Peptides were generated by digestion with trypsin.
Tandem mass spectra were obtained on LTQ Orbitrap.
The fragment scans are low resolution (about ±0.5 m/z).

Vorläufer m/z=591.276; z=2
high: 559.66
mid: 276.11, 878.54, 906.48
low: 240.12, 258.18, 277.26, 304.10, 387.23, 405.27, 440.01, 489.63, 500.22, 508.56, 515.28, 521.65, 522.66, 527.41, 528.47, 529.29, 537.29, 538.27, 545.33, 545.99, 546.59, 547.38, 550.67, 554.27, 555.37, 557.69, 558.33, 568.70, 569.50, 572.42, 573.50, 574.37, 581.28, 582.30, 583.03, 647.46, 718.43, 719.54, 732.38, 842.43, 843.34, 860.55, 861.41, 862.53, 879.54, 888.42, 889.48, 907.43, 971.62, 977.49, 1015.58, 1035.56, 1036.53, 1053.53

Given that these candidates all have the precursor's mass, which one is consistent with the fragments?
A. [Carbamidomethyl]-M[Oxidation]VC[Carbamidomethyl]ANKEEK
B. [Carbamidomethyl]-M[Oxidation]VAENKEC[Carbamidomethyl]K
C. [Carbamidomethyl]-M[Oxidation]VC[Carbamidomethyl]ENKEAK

The answer is A, [Carbamidomethyl]-M[Oxidation]VC[Carbamidomethyl]ANKEEK.

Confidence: probable, 90%
Fragment ions: 276.11 y2 or a2, 304.10 b2, 387.23 y3-H2O, 582.30 parent-H2O^2, 647.46 y5, 718.43 y6, 719.54 y6 M+1, 860.55 y7-H2O, 861.41 y7-NH3, 862.53 y7-NH3 M+1, 878.54 y7, 879.54 y7 M+1, 888.42 b7-H2O, 906.48 b7, 907.43 b7 M+1, 1035.56 b8, 1036.53 b8 M+1